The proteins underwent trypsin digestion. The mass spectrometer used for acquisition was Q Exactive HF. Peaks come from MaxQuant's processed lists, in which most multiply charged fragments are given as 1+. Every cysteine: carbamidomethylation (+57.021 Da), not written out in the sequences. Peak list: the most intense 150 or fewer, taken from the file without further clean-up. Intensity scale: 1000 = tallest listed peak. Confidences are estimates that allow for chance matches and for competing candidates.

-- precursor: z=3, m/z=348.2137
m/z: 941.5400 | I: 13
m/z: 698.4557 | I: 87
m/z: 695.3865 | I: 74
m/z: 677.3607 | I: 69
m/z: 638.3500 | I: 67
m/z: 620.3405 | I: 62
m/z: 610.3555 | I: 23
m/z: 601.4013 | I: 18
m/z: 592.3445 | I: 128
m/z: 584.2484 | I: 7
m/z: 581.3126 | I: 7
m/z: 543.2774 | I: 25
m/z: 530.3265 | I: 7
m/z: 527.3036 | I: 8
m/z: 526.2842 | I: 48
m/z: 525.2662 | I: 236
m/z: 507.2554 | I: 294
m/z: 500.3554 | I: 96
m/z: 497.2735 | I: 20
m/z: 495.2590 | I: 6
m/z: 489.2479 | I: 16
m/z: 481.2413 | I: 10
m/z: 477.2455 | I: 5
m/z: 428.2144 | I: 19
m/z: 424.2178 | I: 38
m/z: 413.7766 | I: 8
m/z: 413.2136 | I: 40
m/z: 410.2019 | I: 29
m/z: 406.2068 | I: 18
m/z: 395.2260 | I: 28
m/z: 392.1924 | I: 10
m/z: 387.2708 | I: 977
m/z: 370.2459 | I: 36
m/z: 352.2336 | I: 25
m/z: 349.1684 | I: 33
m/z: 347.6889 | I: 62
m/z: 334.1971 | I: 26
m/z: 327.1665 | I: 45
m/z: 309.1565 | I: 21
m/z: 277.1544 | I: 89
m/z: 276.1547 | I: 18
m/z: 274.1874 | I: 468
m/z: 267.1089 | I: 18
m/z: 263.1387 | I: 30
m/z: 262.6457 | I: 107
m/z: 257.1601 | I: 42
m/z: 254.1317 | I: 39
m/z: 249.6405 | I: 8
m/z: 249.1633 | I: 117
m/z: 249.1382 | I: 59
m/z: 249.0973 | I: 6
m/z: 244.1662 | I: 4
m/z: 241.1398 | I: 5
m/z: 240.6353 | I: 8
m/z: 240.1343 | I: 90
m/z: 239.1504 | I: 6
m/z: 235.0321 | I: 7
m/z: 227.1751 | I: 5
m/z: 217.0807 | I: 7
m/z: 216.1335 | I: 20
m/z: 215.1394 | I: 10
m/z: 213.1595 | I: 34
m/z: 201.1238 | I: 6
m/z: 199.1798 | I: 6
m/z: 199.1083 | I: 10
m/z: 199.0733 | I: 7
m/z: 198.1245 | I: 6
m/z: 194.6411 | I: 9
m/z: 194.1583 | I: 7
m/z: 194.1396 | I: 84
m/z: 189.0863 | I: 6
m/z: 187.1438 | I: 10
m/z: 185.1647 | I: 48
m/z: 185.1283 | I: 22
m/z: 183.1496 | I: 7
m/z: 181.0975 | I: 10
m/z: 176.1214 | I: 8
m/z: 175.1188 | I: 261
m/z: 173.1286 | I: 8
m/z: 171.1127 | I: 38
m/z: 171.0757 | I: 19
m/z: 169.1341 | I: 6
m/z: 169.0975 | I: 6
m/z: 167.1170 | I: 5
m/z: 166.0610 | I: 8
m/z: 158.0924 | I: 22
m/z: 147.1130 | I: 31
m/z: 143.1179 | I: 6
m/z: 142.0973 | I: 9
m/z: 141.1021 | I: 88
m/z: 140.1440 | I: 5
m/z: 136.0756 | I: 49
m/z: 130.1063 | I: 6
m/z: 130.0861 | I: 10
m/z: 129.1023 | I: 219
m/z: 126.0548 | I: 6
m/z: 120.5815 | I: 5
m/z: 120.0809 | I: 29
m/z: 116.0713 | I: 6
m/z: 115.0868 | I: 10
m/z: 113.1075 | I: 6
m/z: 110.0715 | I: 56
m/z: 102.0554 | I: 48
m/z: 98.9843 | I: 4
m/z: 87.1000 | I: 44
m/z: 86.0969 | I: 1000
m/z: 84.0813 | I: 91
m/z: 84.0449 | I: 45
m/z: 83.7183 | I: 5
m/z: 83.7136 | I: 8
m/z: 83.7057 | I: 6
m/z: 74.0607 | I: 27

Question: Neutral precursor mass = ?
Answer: It is 1041.619 Da, since (m/z − 1.00728) × 3 gives that value.

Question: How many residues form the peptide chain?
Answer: Residues: 9.

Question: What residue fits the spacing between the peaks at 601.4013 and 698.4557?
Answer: The difference is 97.0544, which corresponds to proline (P), residue mass 97.0528.

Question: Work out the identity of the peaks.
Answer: {"175.1188": "y1", "274.1874": "y2", "387.2708": "y3", "194.1396": "y3 2+", "500.3554": "y4", "601.4013": "y5", "698.4557": "y6", "413.7766": "y7 2+", "217.0807": "b2", "543.2774": "b5", "158.0924": "y1-NH3", "257.1601": "y2-NH3", "370.2459": "y3-NH3", "199.0733": "b2-H2O", "327.1665": "b3-H2O", "424.2178": "b4-H2O", "525.2662": "b5-H2O", "263.1387": "b5-H2O 2+", "638.3500": "b6-H2O", "102.0554": "a1", "189.0863": "a2", "171.1127": "internal-PT-CO", "181.0975": "internal-PT-H2O", "185.1647": "internal-LV-CO", "187.1438": "internal-TI-CO", "198.1245": "internal-SK-H2O", "199.1083": "internal-PT", "199.1798": "internal-IL-CO", "213.1595": "internal-LV", "215.1394": "internal-TI", "216.1335": "internal-SK", "227.1751": "internal-IL", "74.0607": "imm T", "84.0449": "imm E-H2O", "84.0813": "imm K-NH3", "86.0969": "imm L/I", "87.1000": "imm L/I isotope", "176.1214": "y1 isotope", "194.6411": "y3 2+ isotope"}

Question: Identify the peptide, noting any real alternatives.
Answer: ESKPTILVR (99%)

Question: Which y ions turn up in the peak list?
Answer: y1, y2, y3, y4, y5, y6 and y7.